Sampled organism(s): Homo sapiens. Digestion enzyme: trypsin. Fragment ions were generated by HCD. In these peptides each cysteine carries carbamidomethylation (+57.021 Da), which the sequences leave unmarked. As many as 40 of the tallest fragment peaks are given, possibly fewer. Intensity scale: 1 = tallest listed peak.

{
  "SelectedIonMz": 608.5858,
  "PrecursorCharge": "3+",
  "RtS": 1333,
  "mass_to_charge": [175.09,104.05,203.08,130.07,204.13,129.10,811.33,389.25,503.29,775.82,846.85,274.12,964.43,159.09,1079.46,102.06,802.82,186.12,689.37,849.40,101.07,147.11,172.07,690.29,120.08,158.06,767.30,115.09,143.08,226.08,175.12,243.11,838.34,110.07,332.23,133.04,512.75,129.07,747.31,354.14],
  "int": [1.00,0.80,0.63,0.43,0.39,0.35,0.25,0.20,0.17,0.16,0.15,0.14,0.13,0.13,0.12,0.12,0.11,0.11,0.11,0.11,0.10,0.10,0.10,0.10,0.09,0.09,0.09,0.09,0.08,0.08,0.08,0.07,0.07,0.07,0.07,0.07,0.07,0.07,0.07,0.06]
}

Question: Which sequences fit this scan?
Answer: MAAGNGNEDDCWNGKGK
Conf.: 0.99
Alternatives: none close

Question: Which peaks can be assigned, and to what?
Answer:
ion	m/z
int. AG-CO	101.07
immonium E	102.06
immonium M	104.05
int. AA-CO	115.09
int. AG	129.07
y1-H2O	129.10
immonium C(cam)	133.04
int. AA	143.08
y1	147.11
immonium W	159.09
int. GN	172.07
a2	175.09
y2-H2O	186.12
b2	203.08
y2	204.13
int. AGN	243.11
b3	274.12
y3	332.23
y4	389.25
y5	503.29
y6	689.37
y12^2+	690.29
y13^2+	747.31
y14-NH3^2+	767.30
y14^2+	775.82
y15-NH3^2+	802.82
y15^2+	811.33
y16-NH3^2+	838.34
y16^2+	846.85
y7	849.40
y8	964.43
y9	1079.46

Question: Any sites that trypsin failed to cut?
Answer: 1: after K15.